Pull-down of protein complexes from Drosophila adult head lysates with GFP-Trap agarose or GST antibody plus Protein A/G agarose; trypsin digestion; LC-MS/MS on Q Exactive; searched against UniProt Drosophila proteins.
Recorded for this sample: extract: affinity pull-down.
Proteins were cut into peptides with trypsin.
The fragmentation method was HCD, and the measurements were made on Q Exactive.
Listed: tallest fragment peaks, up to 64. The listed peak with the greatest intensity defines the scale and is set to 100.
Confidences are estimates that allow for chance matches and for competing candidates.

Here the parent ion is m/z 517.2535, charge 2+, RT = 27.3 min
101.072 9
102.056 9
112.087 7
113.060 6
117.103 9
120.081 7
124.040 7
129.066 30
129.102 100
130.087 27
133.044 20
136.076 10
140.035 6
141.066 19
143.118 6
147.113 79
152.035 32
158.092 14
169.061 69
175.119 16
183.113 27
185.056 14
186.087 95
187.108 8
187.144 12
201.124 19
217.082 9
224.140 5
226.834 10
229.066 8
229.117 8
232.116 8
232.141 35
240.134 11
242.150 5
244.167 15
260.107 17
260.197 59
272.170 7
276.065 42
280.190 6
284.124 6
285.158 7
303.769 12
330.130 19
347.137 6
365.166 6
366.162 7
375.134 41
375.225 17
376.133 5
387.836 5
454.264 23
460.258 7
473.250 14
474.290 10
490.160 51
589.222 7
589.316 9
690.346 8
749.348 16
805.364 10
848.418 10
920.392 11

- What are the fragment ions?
  147.113 is y1 | 260.197 is y2 | 375.225 is y3 | 474.290 is y4 | 589.316 is y5 | 749.348 is y6 | 848.418 is y7 | 186.087 is b2 | 285.158 is b3 | 129.102 is y1-H2O | 130.087 is y1-NH3 | 169.061 is b2-NH3 | 158.092 is a2 | 330.130 is int. DVD | 375.134 is int. VC[Carbamidomethyl]D | 490.160 is int. C[Carbamidomethyl]DVD | 101.072 is Q immonium | 133.044 is C(cam) immonium

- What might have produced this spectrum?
  GQVC[Carbamidomethyl]DVDIK
Estimated probability: 0.99

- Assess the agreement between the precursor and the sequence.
  Calculation gives m/z 517.2528, hence an error of +1.4 ppm.

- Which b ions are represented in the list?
  b2 and b3.